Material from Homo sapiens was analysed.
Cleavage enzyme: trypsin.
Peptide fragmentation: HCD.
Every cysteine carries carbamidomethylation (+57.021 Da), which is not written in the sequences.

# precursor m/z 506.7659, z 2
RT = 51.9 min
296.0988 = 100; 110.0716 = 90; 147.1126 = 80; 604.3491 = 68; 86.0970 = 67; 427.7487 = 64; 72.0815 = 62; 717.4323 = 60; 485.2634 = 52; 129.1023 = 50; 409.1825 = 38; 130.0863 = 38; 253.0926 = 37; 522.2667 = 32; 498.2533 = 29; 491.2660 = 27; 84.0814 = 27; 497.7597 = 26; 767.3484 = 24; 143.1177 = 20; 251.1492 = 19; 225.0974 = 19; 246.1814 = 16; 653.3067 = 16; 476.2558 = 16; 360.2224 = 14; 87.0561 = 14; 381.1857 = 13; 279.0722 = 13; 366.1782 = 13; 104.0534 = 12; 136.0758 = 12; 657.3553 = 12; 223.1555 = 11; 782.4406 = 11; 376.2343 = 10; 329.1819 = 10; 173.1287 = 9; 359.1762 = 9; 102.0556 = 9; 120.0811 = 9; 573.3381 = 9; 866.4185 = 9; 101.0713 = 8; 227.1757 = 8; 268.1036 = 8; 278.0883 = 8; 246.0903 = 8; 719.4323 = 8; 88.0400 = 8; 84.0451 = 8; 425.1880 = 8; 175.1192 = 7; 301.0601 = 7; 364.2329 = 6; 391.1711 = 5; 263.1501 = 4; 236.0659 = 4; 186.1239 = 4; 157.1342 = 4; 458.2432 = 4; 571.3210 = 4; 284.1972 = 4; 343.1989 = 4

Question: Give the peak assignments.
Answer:
72.0815  Imm-V
84.0814  Imm-K-NH3
86.0970  Imm-L/I
87.0561  Imm-N
88.0400  Imm-D
104.0534  Imm-M
110.0716  Imm-H
129.1023  y1-H2O
130.0863  y1-NH3
147.1126  y1
223.1555  int. HL-CO
227.1757  int. LL
246.0903  int. MN
246.1814  y2
251.1492  int. HL
268.1036  a2
278.0883  b2-H2O
296.0988  b2
343.1989  y3-NH3
359.1762  int. LMN
360.2224  y3
364.2329  int. HLL
381.1857  a3
391.1711  b3-H2O
409.1825  b3
427.7487  y7^2
458.2432  int. LMNV
491.2660  y4
497.7597  p-H2O^2
498.2533  p-NH3^2
522.2667  b4
604.3491  y5
653.3067  b5
717.4323  y6
767.3484  b6
866.4185  b7

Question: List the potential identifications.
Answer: [Carbamyl]-DHLLMNVK
Match probability: 99%
Alternative assignments: none

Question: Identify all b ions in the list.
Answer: b2, b3, b4, b5, b6 and b7.

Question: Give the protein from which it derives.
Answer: Arginine-glutamic acid dipeptide repeats protein (RERE, Q9P2R6), residues 178 to 185.

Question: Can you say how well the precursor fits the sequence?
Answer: The m/z calculates to 506.7659, so the error is +0.1 ppm.

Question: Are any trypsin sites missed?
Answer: Count: 0.